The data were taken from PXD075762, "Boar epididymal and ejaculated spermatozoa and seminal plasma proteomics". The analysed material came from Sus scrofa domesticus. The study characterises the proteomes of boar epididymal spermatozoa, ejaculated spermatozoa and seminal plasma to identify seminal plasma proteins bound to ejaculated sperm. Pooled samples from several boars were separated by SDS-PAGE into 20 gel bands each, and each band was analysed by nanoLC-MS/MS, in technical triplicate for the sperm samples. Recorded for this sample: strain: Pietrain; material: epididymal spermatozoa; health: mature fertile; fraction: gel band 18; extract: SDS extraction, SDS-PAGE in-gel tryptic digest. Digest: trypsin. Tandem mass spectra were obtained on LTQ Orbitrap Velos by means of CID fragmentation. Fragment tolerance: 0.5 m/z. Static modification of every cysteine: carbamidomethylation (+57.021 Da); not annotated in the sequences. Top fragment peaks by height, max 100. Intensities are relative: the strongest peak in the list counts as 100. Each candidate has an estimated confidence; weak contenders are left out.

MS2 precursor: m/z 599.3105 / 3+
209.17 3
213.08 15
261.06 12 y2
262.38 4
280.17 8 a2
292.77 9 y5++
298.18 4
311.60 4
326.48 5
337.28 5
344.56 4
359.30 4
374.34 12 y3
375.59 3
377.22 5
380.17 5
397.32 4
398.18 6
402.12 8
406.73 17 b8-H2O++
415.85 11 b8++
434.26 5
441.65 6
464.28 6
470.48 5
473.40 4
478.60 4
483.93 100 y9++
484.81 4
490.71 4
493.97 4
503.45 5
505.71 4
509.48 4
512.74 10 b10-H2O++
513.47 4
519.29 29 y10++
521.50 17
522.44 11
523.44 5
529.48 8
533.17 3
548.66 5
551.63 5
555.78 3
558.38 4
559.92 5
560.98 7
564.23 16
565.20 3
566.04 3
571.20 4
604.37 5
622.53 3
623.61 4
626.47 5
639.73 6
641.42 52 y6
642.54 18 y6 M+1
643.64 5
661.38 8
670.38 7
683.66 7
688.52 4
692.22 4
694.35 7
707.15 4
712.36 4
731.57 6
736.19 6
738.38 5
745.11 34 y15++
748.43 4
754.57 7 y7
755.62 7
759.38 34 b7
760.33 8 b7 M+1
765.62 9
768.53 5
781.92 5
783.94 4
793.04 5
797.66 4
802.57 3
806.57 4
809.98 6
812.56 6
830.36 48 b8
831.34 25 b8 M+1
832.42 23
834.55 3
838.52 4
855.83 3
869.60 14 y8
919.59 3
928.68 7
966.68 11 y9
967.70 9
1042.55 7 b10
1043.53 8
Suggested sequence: CFTGHGVAPDIGPIINK
Confidence: 99%
Alternatives: n/a
Mods: only the fixed ones
Elemental formula: C80H126N22O23S
Calculated mass: 1794.9087 Da
Precursor error: +0.5 ppm
Bond coverage: 9 of 16
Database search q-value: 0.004
Source protein: Sperm acrosome associated 4 (SPACA4, D5K890)
Residues: 47-63
Residues the ladder does not order: C1-F2, T3-V7, P13-I14, N16-K17